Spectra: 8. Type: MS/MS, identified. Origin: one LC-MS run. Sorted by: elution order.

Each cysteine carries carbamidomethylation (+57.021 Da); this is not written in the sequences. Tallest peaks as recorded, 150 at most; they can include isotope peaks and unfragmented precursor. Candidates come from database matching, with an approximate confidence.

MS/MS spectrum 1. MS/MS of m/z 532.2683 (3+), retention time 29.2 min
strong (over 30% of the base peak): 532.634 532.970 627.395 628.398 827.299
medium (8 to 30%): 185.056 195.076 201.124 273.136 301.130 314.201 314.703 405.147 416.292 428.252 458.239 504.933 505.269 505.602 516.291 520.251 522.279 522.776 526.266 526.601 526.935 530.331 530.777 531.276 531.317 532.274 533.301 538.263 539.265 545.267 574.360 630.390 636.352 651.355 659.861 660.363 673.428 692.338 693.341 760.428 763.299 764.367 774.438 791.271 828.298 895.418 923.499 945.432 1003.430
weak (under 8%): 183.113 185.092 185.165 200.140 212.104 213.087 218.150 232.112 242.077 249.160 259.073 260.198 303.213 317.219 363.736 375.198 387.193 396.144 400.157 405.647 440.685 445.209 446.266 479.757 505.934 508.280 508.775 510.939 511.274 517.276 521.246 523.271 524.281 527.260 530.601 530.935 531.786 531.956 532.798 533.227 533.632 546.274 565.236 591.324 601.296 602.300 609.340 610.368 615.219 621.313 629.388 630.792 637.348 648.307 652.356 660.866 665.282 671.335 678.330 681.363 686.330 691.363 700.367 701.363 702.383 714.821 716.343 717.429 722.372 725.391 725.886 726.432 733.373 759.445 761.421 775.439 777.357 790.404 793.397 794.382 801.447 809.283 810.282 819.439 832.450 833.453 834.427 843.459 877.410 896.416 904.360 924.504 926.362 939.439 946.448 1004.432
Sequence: EM(+15.99)TCRDIVKEVAK
Conf.: secure, 99%
Modifications: oxidation on M2
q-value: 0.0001
Protein's organism: Homo sapiens
Residues whose order the peaks leave open: C4-D6, A12-K13
Annotation:
- 200.140: y2-H2O
- 201.124: y2-NH3
- 213.087: b2-CH4SO
- 218.150: y2
- 259.073: b2-H2O
- 317.219: y3
- 396.144: b6-H2O++
- 405.147: b6++
- 405.647: b6++ M+1
- 428.252: y4-H2O
- 446.266: y4
- 510.939: p-CH4SO+++
- 511.274: p-CH4SO+++ M+1
- 526.266: p-H2O+++
- 526.601: p-H2O+++ M+1
- 526.935: p-H2O+++ M+2
- 532.274: p+++
- 574.360: y5
- 609.340: y10++
- 630.792: b10-H2O++
- 651.355: y11-NH3++
- 659.861: y11++
- 660.363: y11++ M+1
- 660.866: y11++ M+2
- 673.428: y6
- 716.343: b12-NH3++
- 733.373: y12++
- 791.271: b6-H2O
- 809.283: b6
- 810.282: b6 M+1
- 904.360: b7-H2O
- 1003.430: b8-H2O
- 1004.432: b8-H2O M+1

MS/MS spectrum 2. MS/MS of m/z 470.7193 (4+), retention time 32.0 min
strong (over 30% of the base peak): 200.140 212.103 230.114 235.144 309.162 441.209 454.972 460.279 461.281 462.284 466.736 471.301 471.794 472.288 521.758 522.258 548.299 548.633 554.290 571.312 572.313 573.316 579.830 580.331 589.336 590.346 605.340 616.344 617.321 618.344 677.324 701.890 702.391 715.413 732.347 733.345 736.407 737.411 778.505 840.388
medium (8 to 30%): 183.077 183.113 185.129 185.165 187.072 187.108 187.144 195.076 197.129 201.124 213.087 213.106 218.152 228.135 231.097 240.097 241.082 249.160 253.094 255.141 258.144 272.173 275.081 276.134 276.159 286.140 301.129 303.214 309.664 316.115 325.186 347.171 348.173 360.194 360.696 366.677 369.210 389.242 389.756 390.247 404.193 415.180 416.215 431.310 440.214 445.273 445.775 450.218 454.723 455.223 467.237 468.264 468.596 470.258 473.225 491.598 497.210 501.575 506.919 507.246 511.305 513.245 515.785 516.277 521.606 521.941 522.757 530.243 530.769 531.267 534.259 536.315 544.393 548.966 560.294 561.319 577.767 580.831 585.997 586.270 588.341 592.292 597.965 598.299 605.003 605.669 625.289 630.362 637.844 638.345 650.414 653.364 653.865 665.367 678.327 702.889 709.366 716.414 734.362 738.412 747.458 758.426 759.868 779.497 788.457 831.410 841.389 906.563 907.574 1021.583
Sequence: VGEEFEEQTVDGRPCK
Conf.: probable, 90%
Modifications: only the fixed ones
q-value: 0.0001
Protein's organism: Homo sapiens
Residues whose order the peaks leave open: V1-E3, P14-K16
Annotation:
- 258.144: a3
- 286.140: b3
- 309.162: y5++
- 309.664: y5++ M+1
- 366.677: y6++
- 404.193: y3
- 415.180: b4
- 416.215: y7++
- 440.214: y11+++
- 466.736: y8++
- 467.237: y8++ M+1
- 521.758: y9-H2O++
- 522.258: y9-NH3++
- 522.757: y9-NH3++ M+1
- 530.769: y9++
- 531.267: y9++ M+1
- 560.294: y4
- 586.270: y10-H2O++
- 617.321: y5
- 732.347: y6
- 733.345: y6 M+1
- 831.410: y7
Apparently also in the isolation window: TQPNLDNCPFHDQPHLKRK, charge 5, m/z 469.84; its peaks: b2 230.114, y2 303.214, y3 431.310, b4 441.209, y4 544.393, b5 554.290, y6 778.505, y7 906.563

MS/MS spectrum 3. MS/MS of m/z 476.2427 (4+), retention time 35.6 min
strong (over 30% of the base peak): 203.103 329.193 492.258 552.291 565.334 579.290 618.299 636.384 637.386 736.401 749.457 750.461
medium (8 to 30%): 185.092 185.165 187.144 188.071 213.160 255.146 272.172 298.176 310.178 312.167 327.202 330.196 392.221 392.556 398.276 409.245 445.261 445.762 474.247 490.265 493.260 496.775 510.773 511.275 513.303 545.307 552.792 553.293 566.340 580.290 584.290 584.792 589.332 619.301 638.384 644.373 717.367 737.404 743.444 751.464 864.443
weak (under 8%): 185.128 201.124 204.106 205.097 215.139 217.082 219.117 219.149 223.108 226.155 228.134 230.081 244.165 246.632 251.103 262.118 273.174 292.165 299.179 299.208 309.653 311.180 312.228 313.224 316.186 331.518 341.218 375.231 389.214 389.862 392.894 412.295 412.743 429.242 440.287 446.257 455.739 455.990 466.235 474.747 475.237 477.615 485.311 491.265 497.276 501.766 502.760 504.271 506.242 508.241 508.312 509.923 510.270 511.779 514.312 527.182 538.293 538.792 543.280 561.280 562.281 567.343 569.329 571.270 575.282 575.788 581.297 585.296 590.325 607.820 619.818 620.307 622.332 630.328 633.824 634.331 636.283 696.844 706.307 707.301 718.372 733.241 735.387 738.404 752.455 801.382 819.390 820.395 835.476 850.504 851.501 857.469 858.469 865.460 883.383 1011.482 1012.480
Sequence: GVKIDKTDYM(+15.99)VGSYGPR
Conf.: secure, 99%
Modifications: oxidation on M10
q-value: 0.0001
Protein's organism: Homo sapiens
Residues whose order the peaks leave open: G1-I4, K6-D8, P16-R17
Annotation:
- 246.632: y4++
- 255.146: y2-NH3
- 272.172: y2
- 273.174: y2 M+1
- 309.653: y6-H2O++
- 312.167: y3-NH3
- 329.193: y3
- 330.196: y3 M+1
- 389.862: b10+++
- 398.276: b4
- 429.242: b8++
- 474.247: y4-H2O
- 485.311: a5
- 492.258: y4
- 493.260: y4 M+1
- 501.766: b9-H2O++
- 508.241: internal KTDY
- 510.773: b9++
- 511.275: b9++ M+1
- 511.779: b9++ M+2
- 513.303: b5
- 514.312: b5 M+1
- 527.182: internal TDYM(+15.99)
- 561.280: y5-H2O
- 562.281: y5-H2O M+1
- 575.282: b10-H2O++
- 579.290: y5
- 580.290: y5 M+1
- 581.297: y5 M+2
- 584.290: b10++
- 584.792: b10++ M+1
- 585.296: b10++ M+2
- 618.299: y6-H2O
- 619.301: y6-H2O M+1
- 620.307: y6-H2O M+2
- 633.824: b11++
- 634.331: b11++ M+1
- 696.844: b13-H2O++
- 717.367: y7-H2O
- 718.372: y7-H2O M+1
- 735.387: y7
- 857.469: b8
- 858.469: b8 M+1

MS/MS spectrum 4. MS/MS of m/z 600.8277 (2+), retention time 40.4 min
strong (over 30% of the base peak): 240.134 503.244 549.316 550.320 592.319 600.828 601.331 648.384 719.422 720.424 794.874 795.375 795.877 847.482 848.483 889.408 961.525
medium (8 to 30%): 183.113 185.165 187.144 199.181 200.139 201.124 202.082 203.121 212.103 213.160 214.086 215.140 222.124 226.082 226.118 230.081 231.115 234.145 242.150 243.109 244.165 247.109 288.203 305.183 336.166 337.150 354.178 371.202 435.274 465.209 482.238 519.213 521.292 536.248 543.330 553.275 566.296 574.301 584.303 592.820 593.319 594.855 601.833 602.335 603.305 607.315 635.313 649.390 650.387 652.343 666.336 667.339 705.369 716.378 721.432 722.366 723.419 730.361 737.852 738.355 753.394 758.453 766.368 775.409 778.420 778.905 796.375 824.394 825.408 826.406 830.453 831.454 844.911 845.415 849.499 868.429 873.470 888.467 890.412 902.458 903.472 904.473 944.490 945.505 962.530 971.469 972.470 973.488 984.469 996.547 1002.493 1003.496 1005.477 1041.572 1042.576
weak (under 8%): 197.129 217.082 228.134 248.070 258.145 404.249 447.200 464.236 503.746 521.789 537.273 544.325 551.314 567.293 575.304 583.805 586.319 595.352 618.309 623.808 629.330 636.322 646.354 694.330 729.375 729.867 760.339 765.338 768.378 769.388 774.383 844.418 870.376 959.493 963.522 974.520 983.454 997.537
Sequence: (-17.03)-QKNQAVNFLR
Conf.: secure, 99%
Modifications: cyclisation to pyroglutamate on the N-terminus
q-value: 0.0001
Protein's organism: Homo sapiens
Residues whose order the peaks leave open: Q1-K2, L9-R10
Annotation:
- 222.124: b2-H2O
- 240.134: b2
- 288.203: y2
- 336.166: b3-H2O
- 337.150: b3-NH3
- 354.178: b3
- 371.202: internal KNQ
- 435.274: y3
- 465.209: b4-NH3
- 482.238: b4
- 536.248: b5-NH3
- 549.316: y4
- 550.320: y4 M+1
- 553.275: b5
- 592.319: p-NH3++
- 592.820: p-NH3++ M+1
- 593.319: p-NH3++ M+2
- 600.828: p++
- 601.331: p++ M+1
- 601.833: p++ M+2
- 602.335: p++ M+3
- 635.313: b6-NH3
- 636.322: b6-NH3 M+1
- 648.384: y5
- 649.390: y5 M+1
- 650.387: y5 M+2
- 652.343: b6
- 719.422: y6
- 720.424: y6 M+1
- 721.432: y6 M+2
- 830.453: y7-NH3
- 831.454: y7-NH3 M+1
- 847.482: y7
- 848.483: y7 M+1
- 944.490: y8-NH3
- 961.525: y8
- 962.530: y8 M+1

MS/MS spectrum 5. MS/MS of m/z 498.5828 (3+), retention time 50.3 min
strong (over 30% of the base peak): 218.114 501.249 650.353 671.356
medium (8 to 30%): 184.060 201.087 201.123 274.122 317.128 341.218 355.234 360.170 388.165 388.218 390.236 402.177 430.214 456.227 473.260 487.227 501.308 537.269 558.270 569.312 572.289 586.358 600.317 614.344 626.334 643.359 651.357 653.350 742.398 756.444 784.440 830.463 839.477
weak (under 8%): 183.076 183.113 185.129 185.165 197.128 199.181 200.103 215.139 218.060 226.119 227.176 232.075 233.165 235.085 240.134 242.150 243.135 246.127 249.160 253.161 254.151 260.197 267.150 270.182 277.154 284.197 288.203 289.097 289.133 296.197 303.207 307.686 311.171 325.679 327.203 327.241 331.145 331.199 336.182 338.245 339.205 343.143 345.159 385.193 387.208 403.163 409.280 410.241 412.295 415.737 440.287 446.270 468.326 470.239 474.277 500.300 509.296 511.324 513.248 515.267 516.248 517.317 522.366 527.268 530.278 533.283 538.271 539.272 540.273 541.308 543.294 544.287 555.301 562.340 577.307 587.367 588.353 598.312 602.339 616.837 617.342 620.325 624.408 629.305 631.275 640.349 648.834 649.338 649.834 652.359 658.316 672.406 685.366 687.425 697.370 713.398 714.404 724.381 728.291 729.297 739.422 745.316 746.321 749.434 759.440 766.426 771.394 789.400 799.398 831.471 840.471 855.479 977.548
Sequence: ICLEDNVLM(+15.99)SGVK
Conf.: probable, 90%
Modifications: oxidation on M9
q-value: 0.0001
Protein's organism: Homo sapiens
Residues whose order the peaks leave open: I1-C2, G11-K13
Annotation:
- 246.127: a2
- 274.122: b2
- 303.207: y3
- 325.679: y6++
- 387.208: b3
- 390.236: y4
- 516.248: b4
- 537.269: y5
- 538.271: y5 M+1
- 539.272: y5 M+2
- 586.358: y6-CH4SO
- 631.275: b5
- 650.353: y6
- 651.357: y6 M+1
- 652.359: y6 M+2
- 728.291: b6-NH3
- 729.297: b6-NH3 M+1
- 745.316: b6
- 746.321: b6 M+1

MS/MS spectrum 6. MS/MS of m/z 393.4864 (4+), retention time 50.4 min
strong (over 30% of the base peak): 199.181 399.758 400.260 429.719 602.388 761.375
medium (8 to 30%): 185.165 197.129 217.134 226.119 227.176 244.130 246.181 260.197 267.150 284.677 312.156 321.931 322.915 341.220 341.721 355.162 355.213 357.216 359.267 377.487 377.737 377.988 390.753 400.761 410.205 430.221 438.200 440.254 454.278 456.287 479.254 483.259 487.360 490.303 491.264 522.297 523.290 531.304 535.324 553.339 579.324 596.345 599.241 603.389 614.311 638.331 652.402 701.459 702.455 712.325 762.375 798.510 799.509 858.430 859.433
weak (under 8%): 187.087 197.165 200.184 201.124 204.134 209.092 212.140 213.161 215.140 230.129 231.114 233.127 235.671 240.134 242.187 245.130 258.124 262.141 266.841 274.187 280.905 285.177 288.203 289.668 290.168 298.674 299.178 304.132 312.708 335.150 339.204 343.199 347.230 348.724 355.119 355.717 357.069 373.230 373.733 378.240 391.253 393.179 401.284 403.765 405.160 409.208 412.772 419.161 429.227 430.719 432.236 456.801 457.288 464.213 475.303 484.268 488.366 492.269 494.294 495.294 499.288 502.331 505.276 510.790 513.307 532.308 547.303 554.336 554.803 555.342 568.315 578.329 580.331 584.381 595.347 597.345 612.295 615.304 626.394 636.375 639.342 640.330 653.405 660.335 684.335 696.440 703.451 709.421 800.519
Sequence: M(+15.99)GVDKIIPVDKLVK
Conf.: secure, 99%
Modifications: oxidation on M1
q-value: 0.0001
Protein's organism: Homo sapiens
Residues whose order the peaks leave open: K5-I6, V13-K14
Annotation:
- 235.671: y4-NH3++
- 240.134: b3-CH4SO
- 246.181: y2
- 266.841: y7+++
- 304.132: b3
- 312.156: internal PVD
- 343.199: internal VDK
- 355.162: b4-CH4SO
- 357.216: internal DKI
- 359.267: y3
- 377.487: p-CH4SO++++
- 377.737: p-CH4SO++++ M+1
- 377.988: p-CH4SO++++ M+2
- 378.240: p-CH4SO++++ M+3
- 390.753: y7-H2O++
- 391.253: y7-H2O++ M+1
- 399.758: y7++
- 400.260: y7++ M+1
- 400.761: y7++ M+2
- 419.161: b4
- 440.254: internal PVDK
- 456.287: y12+++
- 475.303: y13+++
- 483.259: b5-CH4SO
- 487.360: y4
- 488.366: y4 M+1
- 553.339: internal PVDKL
- 584.381: y5-H2O
- 596.345: b6-CH4SO
- 597.345: b6-CH4SO M+1
- 602.388: y5
- 603.389: y5 M+1
- 652.402: internal PVDKLV
- 653.405: internal PVDKLV M+1
- 660.335: b6
- 701.459: y6
- 709.421: b7-CH4SO
- 798.510: y7
- 799.509: y7 M+1
- 800.519: y7 M+2

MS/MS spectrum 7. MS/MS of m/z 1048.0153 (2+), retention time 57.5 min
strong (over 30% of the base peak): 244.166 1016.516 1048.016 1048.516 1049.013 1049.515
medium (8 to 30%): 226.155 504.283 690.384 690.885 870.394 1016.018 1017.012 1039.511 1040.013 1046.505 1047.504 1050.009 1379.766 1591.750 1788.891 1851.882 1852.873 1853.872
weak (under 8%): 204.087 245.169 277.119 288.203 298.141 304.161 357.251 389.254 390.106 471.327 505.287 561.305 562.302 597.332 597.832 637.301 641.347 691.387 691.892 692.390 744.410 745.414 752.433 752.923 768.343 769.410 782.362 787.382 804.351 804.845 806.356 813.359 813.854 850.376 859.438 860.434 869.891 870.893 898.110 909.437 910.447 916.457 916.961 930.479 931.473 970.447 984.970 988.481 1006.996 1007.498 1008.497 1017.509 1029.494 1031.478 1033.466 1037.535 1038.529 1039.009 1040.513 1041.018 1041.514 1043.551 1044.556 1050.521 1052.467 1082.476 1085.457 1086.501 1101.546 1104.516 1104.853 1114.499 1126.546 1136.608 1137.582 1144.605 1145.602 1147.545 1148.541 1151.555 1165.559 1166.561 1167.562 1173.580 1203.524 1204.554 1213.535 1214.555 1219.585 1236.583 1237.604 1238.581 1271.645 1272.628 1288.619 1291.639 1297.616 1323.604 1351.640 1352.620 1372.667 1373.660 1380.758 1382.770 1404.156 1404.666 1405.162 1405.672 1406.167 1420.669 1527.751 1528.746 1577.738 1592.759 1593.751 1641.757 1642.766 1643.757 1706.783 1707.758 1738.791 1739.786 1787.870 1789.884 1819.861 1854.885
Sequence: KFLDGNEM(+15.99)TLADCNLLPK
Conf.: secure, 99%
Modifications: oxidation on M8
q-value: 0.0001
Protein's organism: Homo sapiens
Residues whose order the peaks leave open: K1-F2, C13-N14, P17-K18
Annotation:
- 226.155: y2-H2O
- 244.166: y2
- 245.169: y2 M+1
- 357.251: y3
- 389.254: b3
- 390.106: internal DCN
- 504.283: b4
- 505.287: b4 M+1
- 561.305: b5
- 744.410: y6
- 745.414: y6 M+1
- 787.382: y14-H2O++
- 804.351: b14-H2O++
- 813.359: b14++
- 813.854: b14++ M+1
- 859.438: y7
- 860.434: y7 M+1
- 869.891: b15++
- 870.394: b15++ M+1
- 870.893: b15++ M+2
- 910.447: y16++
- 930.479: y8
- 988.481: b9-CH4SO
- 1016.018: p-CH4SO++
- 1016.516: p-CH4SO++ M+1
- 1017.012: p-CH4SO++ M+2
- 1017.509: p-CH4SO++ M+3
- 1039.009: p-H2O++
- 1039.511: p-NH3++
- 1040.013: p-NH3++ M+1
- 1040.513: p-NH3++ M+2
- 1041.018: p-NH3++ M+3
- 1043.551: y9
- 1044.556: y9 M+1
- 1048.016: p++
- 1048.516: p++ M+1
- 1049.013: p++ M+2
- 1049.515: p++ M+3
- 1052.467: b9
- 1144.605: y10
- 1145.602: y10 M+1
- 1147.545: b10-H2O
- 1148.541: b10-H2O M+1
- 1165.559: b10
- 1166.561: b10 M+1
- 1167.562: b10 M+2
- 1219.585: b11-NH3
- 1236.583: b11
- 1291.639: y11
- 1351.640: b12
- 1420.669: y12
- 1527.751: y14-CH4SO
- 1528.746: y14-CH4SO M+1
- 1591.750: y14
- 1592.759: y14 M+1
- 1593.751: y14 M+2
- 1706.783: y15
- 1738.791: b15
- 1739.786: b15 M+1
- 1787.870: b16-CH4SO
- 1819.861: y16
- 1851.882: b16
- 1852.873: b16 M+1
- 1853.872: b16 M+2
- 1854.885: b16 M+3

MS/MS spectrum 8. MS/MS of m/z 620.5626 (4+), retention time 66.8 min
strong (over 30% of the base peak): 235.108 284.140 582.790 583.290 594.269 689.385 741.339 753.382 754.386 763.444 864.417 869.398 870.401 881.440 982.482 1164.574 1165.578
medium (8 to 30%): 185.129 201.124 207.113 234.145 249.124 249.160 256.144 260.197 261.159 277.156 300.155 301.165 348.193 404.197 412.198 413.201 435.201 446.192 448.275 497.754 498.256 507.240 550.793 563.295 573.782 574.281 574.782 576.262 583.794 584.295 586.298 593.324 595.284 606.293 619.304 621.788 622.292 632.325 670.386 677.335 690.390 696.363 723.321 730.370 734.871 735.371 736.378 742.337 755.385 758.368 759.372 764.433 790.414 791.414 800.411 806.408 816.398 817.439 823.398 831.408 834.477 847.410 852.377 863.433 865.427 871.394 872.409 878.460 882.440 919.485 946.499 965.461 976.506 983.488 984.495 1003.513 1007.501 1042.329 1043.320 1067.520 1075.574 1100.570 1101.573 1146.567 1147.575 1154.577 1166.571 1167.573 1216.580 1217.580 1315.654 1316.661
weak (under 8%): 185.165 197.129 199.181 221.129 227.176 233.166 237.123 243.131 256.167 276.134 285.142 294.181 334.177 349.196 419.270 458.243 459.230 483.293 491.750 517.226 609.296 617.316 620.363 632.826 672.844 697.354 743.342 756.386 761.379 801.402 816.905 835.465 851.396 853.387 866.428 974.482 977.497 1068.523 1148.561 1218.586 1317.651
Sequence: KAFCSFQIYAVPWQGTM(+15.99)TLSK
Conf.: secure, 99%
Modifications: oxidation on M17
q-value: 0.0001
Protein's organism: Homo sapiens
Residues whose order the peaks leave open: K1-C4, Y9-A10, T16-M17, T18-L19, S20-K21
Annotation:
- 197.129: internal VP
- 201.124: internal LS
- 207.113: internal SF-CO
- 234.145: y2
- 235.108: internal SF
- 249.160: internal IY-CO
- 256.144: internal PW-CO
- 276.134: internal FQ
- 277.156: internal IY
- 284.140: internal PW
- 285.142: internal PW M+1
- 334.177: internal YAV
- 348.193: internal IYA
- 349.196: internal IYA M+1
- 412.198: internal PWQ
- 413.201: internal PWQ M+1
- 435.201: b7++
- 448.275: y4
- 491.750: b8++
- 507.240: b4
- 550.793: y10-CH4SO++
- 573.782: y10-H2O++
- 574.281: y10-NH3++
- 574.782: y10-NH3++ M+1
- 576.262: b5-H2O
- 582.790: y10++
- 583.290: y10++ M+1
- 583.794: y10++ M+2
- 584.295: y10++ M+3
- 594.269: b5
- 632.325: y11++
- 632.826: y11++ M+1
- 689.385: y7-CH4SO
- 690.390: y7-CH4SO M+1
- 696.363: y6
- 735.371: y7-H2O
- 736.378: y7-H2O M+1
- 741.339: b6
- 742.337: b6 M+1
- 743.342: b6 M+2
- 753.382: y7
- 754.386: y7 M+1
- 755.385: y7 M+2
- 756.386: y7 M+3
- 817.439: y8-CH4SO
- 852.377: b7-NH3
- 853.387: b7-NH3 M+1
- 863.433: y8-H2O
- 864.417: y8-NH3
- 865.427: y8-NH3 M+1
- 866.428: y8-NH3 M+2
- 869.398: b7
- 870.401: b7 M+1
- 881.440: y8
- 882.440: y8 M+1
- 965.461: b8-NH3
- 982.482: b8
- 983.488: b8 M+1
- 984.495: b8 M+2
- 1067.520: y9
- 1068.523: y9 M+1
- 1100.570: y10-CH4SO
- 1101.573: y10-CH4SO M+1
- 1146.567: y10-H2O
- 1147.575: y10-H2O M+1
- 1164.574: y10
- 1165.578: y10 M+1
- 1166.571: y10 M+2
- 1167.573: y10 M+3
- 1216.580: b10
- 1217.580: b10 M+1
- 1218.586: b10 M+2
- 1315.654: b11
- 1316.661: b11 M+1

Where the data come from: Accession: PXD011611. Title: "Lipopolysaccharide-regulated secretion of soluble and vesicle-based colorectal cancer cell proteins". Sample: Homo sapiens. Six colorectal cancer cell lines were exposed to lipopolysaccharide or left untreated to mimic perioperative bacterial product exposure. Their secretomes were split into soluble and extracellular vesicle fractions and profiled by label-free proteomics. Conditioned medium collected after 18 h ± LPS, concentrated, ultracentrifuged into EV pellet and soluble fraction; SDS-PAGE, lanes cut in 3 slices, in-gel trypsin digestion; nanoLC C18 60 min gradient, Q Exactive top-10 HCD DDA. The sample: health: colorectal cancer. The enzyme used for digestion was trypsin. The spectra come from Q Exactive, and fragmentation was by HCD.